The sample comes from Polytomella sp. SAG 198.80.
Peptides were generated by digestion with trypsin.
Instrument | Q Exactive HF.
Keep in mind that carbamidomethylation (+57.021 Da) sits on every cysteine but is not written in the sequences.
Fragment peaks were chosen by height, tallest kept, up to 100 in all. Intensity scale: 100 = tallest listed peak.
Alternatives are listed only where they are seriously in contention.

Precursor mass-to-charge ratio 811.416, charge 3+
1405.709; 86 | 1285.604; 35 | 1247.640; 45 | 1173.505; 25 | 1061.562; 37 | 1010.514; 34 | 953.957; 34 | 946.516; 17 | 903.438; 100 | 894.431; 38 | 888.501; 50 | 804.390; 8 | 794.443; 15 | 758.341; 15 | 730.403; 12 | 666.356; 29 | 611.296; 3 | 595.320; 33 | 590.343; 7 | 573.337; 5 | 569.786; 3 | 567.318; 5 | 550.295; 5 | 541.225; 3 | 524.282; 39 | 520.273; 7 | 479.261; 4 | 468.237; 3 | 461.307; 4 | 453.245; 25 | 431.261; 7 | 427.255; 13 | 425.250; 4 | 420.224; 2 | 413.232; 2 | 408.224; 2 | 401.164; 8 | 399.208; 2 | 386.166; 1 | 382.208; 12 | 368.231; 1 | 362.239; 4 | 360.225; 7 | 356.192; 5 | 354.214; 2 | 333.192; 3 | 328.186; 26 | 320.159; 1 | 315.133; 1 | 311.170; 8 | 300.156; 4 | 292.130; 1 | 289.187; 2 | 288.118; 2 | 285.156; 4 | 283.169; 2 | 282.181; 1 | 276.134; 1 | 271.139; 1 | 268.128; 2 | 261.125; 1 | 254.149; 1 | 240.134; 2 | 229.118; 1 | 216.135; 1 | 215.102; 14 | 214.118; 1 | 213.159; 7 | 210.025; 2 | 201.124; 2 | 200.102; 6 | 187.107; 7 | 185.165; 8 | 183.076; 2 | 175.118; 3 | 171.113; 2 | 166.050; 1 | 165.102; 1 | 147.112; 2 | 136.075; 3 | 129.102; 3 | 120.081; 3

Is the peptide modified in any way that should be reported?
No, nothing to report.

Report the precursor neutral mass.
2431.226 Da; that is (m/z − 1.00728) times 3.

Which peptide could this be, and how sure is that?
- DVLVVTPTSDGTSVDLNEEVSKK | confident, 99%

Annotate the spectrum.
- y17(2+), 903.438
- y13, 1405.709
- y11, 1247.640
- y17-H2O(2+), 894.431
- y18(2+), 953.957
- b3, 328.186
- y8, 946.516
- b2, 215.102
- b4, 427.255
- internal VL-CO, 185.165
- y15(2+), 804.390
- internal PTSD, 401.164
- y5, 590.343
- internal VL, 213.159
- a2, 187.107
- y3, 362.239
- y4, 461.307
- internal TPT, 300.156
- y1-H2O, 129.102
- internal VT, 201.124
- y1, 147.112
- internal DL, 229.118
- internal SK, 216.135

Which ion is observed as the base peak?
For m/z 903.438, the assignment is y17(2+): the last 17 residues (PTSDGTSVDLNEEVSKK), charge 2+.

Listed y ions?
y1, y3, y4, y5, y8, y11, y13, y15, y17 and y18.

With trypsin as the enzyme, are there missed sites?
It contains 1, located after K22.